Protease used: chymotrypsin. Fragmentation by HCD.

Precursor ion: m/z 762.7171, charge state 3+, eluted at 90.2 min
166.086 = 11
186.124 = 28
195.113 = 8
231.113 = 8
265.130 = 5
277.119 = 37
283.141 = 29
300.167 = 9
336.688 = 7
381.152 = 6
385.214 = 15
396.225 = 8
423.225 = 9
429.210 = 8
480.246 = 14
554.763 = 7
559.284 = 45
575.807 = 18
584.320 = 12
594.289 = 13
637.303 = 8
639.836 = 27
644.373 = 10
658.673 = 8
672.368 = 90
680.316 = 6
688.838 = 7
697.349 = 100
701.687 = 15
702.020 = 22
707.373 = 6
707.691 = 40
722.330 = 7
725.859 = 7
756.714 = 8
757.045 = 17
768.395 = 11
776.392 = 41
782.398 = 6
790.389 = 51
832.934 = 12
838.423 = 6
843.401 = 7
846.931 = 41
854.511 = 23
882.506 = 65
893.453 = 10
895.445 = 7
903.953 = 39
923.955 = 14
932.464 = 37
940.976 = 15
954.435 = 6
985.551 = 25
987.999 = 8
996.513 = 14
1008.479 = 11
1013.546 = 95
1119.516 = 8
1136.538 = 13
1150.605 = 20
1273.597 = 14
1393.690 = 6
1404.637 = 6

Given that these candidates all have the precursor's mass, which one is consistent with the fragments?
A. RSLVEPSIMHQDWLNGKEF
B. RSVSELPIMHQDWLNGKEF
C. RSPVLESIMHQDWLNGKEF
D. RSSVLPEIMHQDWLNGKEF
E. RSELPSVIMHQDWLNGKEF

RSVSELPIMHQDWLNGKEF (B).

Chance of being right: 99%
Ions assigned:
  697.349 b12^2+
  1013.546 b9
  672.368 b6
  882.506 b8
  790.389 b13^2+
  559.284 b5
  846.931 b14^2+
  903.953 b15^2+
  277.119 y2-H2O
  932.464 b16^2+
  186.124 internal GK
  639.836 b11^2+
  985.551 a9
  854.511 a8
  1150.605 b10
  575.807 b10^2+
  757.045 precursor-NH3^3+
  385.214 b7^2+
  996.513 b17^2+
  1273.597 y10
  923.955 b16-NH3^2+
  480.246 y4
  1136.538 y9
  594.289 y5
  166.086 y1
  1008.479 y8
  644.373 a6
  893.453 y7
  423.225 y3
  300.167 internal NGK
  987.999 b17-NH3^2+
  756.714 precursor-H2O^3+
  637.303 y10^2+
  429.210 internal NGKE
  1119.516 y9-NH3
  336.688 b6^2+
  688.838 b12-NH3^2+
  722.330 internal PIMHQD
  895.445 b15-NH3^2+
  1404.637 y11
  381.152 internal HQD
  1393.690 b12
  838.423 b14-NH3^2+
  707.373 y6